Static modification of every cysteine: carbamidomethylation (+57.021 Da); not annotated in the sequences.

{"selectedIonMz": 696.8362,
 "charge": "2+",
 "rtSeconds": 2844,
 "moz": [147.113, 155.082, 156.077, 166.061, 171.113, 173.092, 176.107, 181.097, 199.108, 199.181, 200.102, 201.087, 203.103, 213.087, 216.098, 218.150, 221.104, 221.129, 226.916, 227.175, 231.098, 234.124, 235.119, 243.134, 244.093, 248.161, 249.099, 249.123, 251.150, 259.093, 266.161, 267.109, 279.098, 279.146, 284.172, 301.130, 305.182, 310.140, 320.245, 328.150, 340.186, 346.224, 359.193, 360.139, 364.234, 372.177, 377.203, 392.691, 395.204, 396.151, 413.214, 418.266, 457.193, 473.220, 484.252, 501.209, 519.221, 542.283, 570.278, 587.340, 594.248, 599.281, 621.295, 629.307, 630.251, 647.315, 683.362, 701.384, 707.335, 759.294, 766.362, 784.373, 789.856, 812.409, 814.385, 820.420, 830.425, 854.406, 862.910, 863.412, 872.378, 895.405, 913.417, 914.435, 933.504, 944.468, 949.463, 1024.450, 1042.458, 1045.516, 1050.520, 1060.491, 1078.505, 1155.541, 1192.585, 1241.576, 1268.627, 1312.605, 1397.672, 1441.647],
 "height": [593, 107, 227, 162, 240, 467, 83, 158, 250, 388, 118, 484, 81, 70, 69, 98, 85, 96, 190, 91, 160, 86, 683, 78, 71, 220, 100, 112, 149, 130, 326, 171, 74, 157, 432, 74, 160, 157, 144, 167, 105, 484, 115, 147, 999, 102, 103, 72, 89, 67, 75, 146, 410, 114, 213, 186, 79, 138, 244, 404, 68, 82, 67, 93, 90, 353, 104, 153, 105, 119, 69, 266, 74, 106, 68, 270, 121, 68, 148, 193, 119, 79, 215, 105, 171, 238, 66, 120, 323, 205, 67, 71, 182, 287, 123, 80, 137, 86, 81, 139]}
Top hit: AEFTNENPLETK
How sure: confident
Competing matches: none found
Modified residues: none
Calculated monoisotopic mass: 1391.6569 Da
Precursor mass error: +0.7 ppm
Backbone bonds with an ion: 9 of 11
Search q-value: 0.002
Observed mass: 1391.658 Da
Cleavage: one end was not made by the enzyme
Residues whose order the peaks leave open: A1-E2, P8-L9
Peaks accounted for: 147.113 (y(1)); 173.092 (a(2)); 201.087 (b(2)); 248.161 (y(2)); 359.193 (y(3)-H2O); 377.203 (y(3)); 587.340 (y(5)); 701.384 (y(6)); 812.409 (y(7)-H2O); 830.425 (y(7)); 944.468 (y(8)); 1045.516 (y(9)); 1192.585 (y(10))

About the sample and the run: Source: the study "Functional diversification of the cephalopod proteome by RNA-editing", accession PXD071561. Sample species: Doryteuthis pealeii. Protease for the digest: trypsin. Fragmentation was carried out by HCD, with Orbitrap Exploris 480 as the instrument.